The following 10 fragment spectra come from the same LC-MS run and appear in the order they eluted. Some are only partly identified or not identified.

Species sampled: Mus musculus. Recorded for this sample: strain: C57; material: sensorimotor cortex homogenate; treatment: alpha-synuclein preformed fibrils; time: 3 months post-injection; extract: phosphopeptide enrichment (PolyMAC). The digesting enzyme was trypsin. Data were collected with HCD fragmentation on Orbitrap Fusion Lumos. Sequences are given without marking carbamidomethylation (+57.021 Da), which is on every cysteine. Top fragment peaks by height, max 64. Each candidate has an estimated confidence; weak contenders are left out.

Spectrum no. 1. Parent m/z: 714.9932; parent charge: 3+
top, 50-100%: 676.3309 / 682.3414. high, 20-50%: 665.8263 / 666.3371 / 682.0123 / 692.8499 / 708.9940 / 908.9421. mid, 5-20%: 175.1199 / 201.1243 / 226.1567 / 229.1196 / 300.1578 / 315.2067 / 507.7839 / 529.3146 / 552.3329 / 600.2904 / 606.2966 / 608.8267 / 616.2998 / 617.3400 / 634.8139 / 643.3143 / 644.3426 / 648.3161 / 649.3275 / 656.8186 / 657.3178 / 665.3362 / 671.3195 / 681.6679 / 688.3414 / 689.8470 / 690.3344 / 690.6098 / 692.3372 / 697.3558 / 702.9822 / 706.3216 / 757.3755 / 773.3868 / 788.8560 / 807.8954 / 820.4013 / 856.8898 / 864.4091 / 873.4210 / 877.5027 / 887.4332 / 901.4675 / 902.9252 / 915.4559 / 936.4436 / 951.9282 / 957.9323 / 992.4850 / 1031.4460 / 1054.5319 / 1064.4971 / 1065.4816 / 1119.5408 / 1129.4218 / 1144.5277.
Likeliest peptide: RS(ph)QTSTADSDLKEDGIPSR 25%; RSQTS(ph)TADSDLKEDGIPSR 25%; RSQTSTADS(ph)DLKEDGIPSR 15%; RSQT(ph)STADSDLKEDGIPSR 10%
Interpreted peaks under the best match:
m/z 682.3414: precursor-98^3+
m/z 708.9940: precursor-18^3+
m/z 692.8499: y13-18^2+
m/z 666.3371: y12^2+
m/z 773.3868: y7
m/z 657.3178: y12-18^2+
m/z 643.3143: b6-98
m/z 1031.4460: b10-98
m/z 901.4675: y8
m/z 644.3426: y6
m/z 175.1199: y1
m/z 507.7839: y9^2+
m/z 608.8267: y11^2+
m/z 529.3146: y5
m/z 1144.5277: b11-98
m/z 1129.4218: b10

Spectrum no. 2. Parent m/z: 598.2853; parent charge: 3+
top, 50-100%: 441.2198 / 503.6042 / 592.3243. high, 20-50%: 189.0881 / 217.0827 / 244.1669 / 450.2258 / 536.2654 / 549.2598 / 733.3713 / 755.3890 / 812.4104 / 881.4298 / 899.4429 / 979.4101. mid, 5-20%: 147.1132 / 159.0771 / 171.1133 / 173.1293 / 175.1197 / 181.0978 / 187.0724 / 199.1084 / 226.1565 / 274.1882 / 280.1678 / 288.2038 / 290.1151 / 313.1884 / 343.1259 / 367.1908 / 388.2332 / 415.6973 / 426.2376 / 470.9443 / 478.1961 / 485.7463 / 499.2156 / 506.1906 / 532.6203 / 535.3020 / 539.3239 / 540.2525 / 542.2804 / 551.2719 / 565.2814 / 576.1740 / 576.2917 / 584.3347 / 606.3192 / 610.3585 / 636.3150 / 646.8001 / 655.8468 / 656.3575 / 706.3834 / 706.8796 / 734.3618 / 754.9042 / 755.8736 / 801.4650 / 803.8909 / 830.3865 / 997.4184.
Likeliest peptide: ADPTVQLAPS(ph)PPKS(ph)PK 99%
Mods: phosphorylation on S10 and phosphorylation on S14; Theoretical neutral mass: 1791.8209 Da; Precursor error: +7.3 ppm
Interpreted peaks:
m/z 812.4104: y15-98^2+
m/z 733.3713: y6
m/z 244.1669: y2
m/z 450.2258: y8-98^2+
m/z 536.2654: y14^3+
m/z 979.4101: y8-18
m/z 899.4429: y8-98
m/z 997.4184: y8
m/z 499.2156: y8^2+
m/z 539.3239: int. PTVQL
m/z 754.9042: y14-98^2+
m/z 187.0724: b2
m/z 610.3585: int. PTVQLA
m/z 655.8468: y12-98^2+
m/z 426.2376: int. PTVQ
m/z 313.1884: y3-98
m/z 646.8001: y11-17^2+
m/z 159.0771: a2
m/z 606.3192: y11-98^2+
m/z 706.8796: y13-98^2+ isotope
m/z 803.8909: y14^2+
m/z 485.7463: y9-98^2+
m/z 706.3834: y13-98^2+
m/z 636.3150: y5
m/z 542.2804: y10-98^2+
m/z 367.1908: y6^2+
m/z 147.1132: y1
m/z 226.1565: y2-18

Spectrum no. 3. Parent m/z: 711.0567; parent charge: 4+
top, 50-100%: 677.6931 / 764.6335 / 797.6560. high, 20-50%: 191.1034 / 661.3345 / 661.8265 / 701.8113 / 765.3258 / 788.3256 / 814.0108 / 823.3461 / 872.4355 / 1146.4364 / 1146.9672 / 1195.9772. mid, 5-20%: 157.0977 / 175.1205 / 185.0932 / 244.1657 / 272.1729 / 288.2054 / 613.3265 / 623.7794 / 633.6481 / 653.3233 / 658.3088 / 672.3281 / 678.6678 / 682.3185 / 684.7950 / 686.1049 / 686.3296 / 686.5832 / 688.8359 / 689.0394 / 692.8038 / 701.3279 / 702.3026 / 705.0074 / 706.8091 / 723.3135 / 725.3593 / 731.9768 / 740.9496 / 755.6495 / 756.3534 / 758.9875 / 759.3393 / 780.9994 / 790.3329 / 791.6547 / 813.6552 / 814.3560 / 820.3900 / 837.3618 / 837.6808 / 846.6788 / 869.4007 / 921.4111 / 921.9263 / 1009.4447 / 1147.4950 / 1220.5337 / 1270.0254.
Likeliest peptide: SPSGGEHAPS(ph)EDSGKDRDSDEAVFLTA 40%; SPSGGEHAPSEDS(ph)GKDRDSDEAVFLTA 30%; SPSGGEHAPSEDSGKDRDS(ph)DEAVFLTA 15%
Interpreted peaks under the best match:
m/z 764.6335: b22^3+
m/z 797.6560: b23^3+
m/z 191.1034: y2
m/z 1195.9772: b23^2+
m/z 1146.4364: b22^2+
m/z 725.3593: y13-17^2+
m/z 846.6788: b24^3+
m/z 723.3135: b8
m/z 185.0932: b2
m/z 157.0977: a2
m/z 1220.5337: b24-98^2+
m/z 706.8091: precursor-17^4+
m/z 740.9496: b21^3+

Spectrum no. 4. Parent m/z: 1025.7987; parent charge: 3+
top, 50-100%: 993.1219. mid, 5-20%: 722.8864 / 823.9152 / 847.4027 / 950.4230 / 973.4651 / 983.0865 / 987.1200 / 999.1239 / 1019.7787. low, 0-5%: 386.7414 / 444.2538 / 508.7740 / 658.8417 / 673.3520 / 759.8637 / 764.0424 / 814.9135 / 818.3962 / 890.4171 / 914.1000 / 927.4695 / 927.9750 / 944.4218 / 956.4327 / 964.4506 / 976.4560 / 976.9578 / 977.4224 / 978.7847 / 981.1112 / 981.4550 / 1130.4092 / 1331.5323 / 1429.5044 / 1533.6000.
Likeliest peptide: (pyro)-QGS(ph)AESYTSRPSDSDVSLEEDREALRK 35%; (pyro)-QGSAES(ph)YTSRPSDSDVSLEEDREALRK 25%; (pyro)-QGSAESYTS(ph)RPSDSDVSLEEDREALRK 15%; (pyro)-QGSAESYT(ph)SRPSDSDVSLEEDREALRK 10%
Interpreted peaks under the best match:
m/z 993.1219: precursor-98^3+
m/z 823.9152: y14^2+
m/z 1019.7787: precursor-18^3+
m/z 722.8864: y12^2+
m/z 973.4651: y17^2+
m/z 386.7414: y6^2+
m/z 914.1000: y24^3+
m/z 1331.5323: b13-98
m/z 1533.6000: b15-98
m/z 1429.5044: b13
m/z 1130.4092: b10
m/z 673.3520: y11^2+
m/z 444.2538: y7^2+
m/z 814.9135: y14-18^2+
m/z 508.7740: y8^2+

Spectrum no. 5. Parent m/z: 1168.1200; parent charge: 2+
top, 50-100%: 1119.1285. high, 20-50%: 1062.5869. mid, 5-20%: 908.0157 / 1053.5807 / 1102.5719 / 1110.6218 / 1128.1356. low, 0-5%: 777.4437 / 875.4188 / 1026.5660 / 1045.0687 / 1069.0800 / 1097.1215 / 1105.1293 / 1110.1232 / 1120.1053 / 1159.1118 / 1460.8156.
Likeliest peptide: KGPAS(ph)PTRPAAPRPTEAPLLDL 60%
Interpreted peaks:
m/z 1119.1285: precursor-98^2+
m/z 1053.5807: b21-98^2+
m/z 908.0157: y17^2+
m/z 1102.5719: b21^2+
m/z 1159.1118: precursor-18^2+
m/z 1460.8156: y14
m/z 1026.5660: y20-98^2+
m/z 875.4188: b8
m/z 777.4437: b8-98

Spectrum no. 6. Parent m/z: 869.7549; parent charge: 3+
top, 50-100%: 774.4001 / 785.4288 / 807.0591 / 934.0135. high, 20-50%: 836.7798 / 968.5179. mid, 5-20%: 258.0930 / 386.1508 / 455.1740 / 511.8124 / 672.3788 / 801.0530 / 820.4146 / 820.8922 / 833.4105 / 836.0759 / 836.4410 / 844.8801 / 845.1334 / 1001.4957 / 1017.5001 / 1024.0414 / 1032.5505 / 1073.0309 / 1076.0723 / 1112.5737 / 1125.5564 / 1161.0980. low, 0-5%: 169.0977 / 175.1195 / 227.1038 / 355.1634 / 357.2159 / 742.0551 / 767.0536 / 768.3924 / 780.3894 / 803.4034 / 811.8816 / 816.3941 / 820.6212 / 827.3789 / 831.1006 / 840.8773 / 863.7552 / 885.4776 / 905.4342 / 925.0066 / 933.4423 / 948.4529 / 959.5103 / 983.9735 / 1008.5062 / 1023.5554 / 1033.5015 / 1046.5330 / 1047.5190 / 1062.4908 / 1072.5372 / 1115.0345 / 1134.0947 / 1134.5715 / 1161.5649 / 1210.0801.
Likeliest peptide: TSPCQS(ph)PTVPEYSAPSLPIRPSR 90%
Mods: phosphorylation on S6; Theoretical neutral mass: 2606.2200 Da; Precursor error: +8.8 ppm
Interpreted peaks:
m/z 807.0591: y21^3+
m/z 934.0135: y17^2+
m/z 785.4288: y14^2+
m/z 968.5179: y18-98^2+
m/z 1032.5505: y19-98^2+
m/z 672.3788: y12^2+
m/z 1073.0309: y19-17^2+
m/z 1161.0980: y21-98^2+
m/z 1112.5737: y20-98^2+
m/z 511.8124: y9^2+
m/z 386.1508: int. PCQ
m/z 1017.5001: y18^2+
m/z 1072.5372: y19-18^2+
m/z 1210.0801: y21^2+
m/z 885.4776: y16^2+
m/z 1161.5649: y20^2+
m/z 1008.5062: y18-18^2+
m/z 175.1195: y1
m/z 863.7552: precursor-18^3+
m/z 925.0066: y17-18^2+

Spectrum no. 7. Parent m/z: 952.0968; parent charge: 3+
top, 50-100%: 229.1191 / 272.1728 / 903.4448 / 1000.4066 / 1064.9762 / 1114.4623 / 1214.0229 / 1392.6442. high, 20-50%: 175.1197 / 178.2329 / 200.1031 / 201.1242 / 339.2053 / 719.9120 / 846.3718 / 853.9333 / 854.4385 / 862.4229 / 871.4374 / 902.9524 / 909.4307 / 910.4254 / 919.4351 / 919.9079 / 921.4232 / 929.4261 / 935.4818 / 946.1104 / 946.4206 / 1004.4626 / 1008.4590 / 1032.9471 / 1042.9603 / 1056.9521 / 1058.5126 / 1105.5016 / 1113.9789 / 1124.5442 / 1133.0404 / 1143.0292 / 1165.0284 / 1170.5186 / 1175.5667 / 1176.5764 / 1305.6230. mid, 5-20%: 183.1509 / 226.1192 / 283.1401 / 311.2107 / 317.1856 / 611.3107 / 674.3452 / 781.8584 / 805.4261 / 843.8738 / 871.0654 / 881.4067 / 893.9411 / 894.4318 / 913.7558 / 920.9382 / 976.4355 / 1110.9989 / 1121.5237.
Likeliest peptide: LDAQSLNLSQEDFDRYM(ox)SGQTS(ph)PR 70%; LDAQSLNLSQEDFDRYM(ox)S(ph)GQTSPR 15%; LDAQSLNLSQEDFDRYM(ox)SGQT(ph)SPR 5%
Interpreted peaks under the best match:
m/z 272.1728: y2
m/z 1000.4066: y16^2+
m/z 1214.0229: y20^2+
m/z 1064.9762: y18-98^2+
m/z 229.1191: b2
m/z 1165.0284: y20-98^2+
m/z 1113.9789: y18^2+
m/z 1056.9521: y17^2+
m/z 919.4351: precursor-98^3+
m/z 1170.5186: y19^2+
m/z 175.1197: y1
m/z 201.1242: a2
m/z 946.4206: precursor-17^3+
m/z 843.8738: y14-98^2+
m/z 1121.5237: y19-98^2+
m/z 611.3107: b6-17

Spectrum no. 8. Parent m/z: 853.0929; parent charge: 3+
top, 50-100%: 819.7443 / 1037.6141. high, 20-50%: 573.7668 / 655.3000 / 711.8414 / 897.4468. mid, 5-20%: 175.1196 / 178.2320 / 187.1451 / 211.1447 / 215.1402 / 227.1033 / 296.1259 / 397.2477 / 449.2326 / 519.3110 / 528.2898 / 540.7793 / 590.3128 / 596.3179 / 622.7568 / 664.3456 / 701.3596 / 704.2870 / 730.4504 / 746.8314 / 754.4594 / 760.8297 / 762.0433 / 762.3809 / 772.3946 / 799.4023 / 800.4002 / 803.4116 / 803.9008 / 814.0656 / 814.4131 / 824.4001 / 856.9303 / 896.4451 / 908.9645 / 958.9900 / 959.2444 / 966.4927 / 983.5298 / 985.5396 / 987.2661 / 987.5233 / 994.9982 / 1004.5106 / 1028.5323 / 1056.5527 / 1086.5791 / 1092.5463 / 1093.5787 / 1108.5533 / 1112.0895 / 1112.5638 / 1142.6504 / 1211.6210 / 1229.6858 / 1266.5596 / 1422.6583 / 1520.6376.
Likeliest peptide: S(ph)ASTEATHEIHYIPSVLLGPQAR 35%; SAS(ph)TEATHEIHYIPSVLLGPQAR 20%; SAST(ph)EATHEIHYIPSVLLGPQAR 15%; SASTEAT(ph)HEIHYIPSVLLGPQAR 15%
Interpreted peaks under the best match:
m/z 1037.6141: y10
m/z 655.3000: b12-98^2+
m/z 573.7668: b11-98^2+
m/z 711.8414: b13-98^2+
m/z 994.9982: b19-98^2+
m/z 528.2898: y5
m/z 704.2870: b12^2+
m/z 760.8297: b13^2+
m/z 622.7568: b11^2+
m/z 519.3110: y10^2+
m/z 1422.6583: b13-98
m/z 1520.6376: b13
m/z 175.1196: y1
m/z 754.4594: y7
m/z 397.2477: int. IPSV
m/z 966.4927: b18-98^2+

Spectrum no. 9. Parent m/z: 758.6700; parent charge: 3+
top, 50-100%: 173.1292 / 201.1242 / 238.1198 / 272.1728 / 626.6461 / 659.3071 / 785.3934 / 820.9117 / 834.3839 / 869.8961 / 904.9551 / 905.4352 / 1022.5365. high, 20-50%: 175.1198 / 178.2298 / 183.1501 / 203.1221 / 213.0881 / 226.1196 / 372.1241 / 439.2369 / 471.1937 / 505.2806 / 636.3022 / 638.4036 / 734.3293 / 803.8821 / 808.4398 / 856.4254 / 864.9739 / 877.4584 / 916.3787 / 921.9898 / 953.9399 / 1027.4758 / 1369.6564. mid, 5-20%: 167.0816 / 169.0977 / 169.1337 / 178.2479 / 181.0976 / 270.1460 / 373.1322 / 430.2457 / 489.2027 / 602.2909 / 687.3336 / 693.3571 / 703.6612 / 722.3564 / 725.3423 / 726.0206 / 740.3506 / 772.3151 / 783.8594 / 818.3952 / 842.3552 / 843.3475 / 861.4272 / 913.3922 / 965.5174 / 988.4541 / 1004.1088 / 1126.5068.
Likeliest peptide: SLS(ph)PAATVTAELHYEQGS(ph)PR 98%
Mods: phosphorylation on S3 and phosphorylation on S18; Theoretical neutral mass: 2272.9767 Da; Precursor error: +5.1 ppm
Interpreted peaks:
m/z 820.9117: y15-98^2+
m/z 869.8961: y15^2+
m/z 201.1242: b2
m/z 173.1292: a2
m/z 904.9551: y17-98^2+
m/z 272.1728: y2
m/z 834.3839: y14^2+
m/z 785.3934: y14-98^2+
m/z 953.9399: y17^2+
m/z 856.4254: y16-98^2+
m/z 734.3293: y12^2+
m/z 175.1198: y1
m/z 636.3022: y17^3+
m/z 1369.6564: y12-98
m/z 726.0206: precursor-98^3+
m/z 988.4541: y18-98^2+
m/z 270.1460: b3-98
m/z 783.8594: y13^2+

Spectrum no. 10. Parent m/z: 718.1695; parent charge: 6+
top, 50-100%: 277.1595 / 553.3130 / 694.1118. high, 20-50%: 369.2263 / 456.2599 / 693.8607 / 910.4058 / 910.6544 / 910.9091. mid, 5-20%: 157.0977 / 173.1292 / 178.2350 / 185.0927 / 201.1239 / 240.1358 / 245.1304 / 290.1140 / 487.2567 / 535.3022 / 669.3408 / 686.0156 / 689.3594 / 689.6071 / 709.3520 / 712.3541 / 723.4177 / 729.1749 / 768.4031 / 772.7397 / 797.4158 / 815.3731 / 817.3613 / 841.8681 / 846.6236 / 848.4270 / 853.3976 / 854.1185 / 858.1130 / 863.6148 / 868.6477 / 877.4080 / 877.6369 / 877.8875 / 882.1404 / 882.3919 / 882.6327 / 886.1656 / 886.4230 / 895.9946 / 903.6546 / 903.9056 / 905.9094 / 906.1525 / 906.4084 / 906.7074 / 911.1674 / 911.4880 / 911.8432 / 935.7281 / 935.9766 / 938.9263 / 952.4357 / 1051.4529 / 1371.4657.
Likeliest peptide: GSLDSDNDDEKDPQHSSNATHHADKIPFLES(ph)LGLPSPPR 30%; GSLDS(ph)DNDDEKDPQHSSNATHHADKIPFLESLGLPSPPR 10%; GS(ph)LDSDNDDEKDPQHSSNATHHADKIPFLESLGLPSPPR 10%
Interpreted peaks under the best match:
m/z 553.3130: y5
m/z 277.1595: y5^2+
m/z 369.2263: y3
m/z 456.2599: y4
m/z 723.4177: y7
m/z 240.1358: b3-18
m/z 487.2567: int. PFLE
m/z 535.3022: y5-18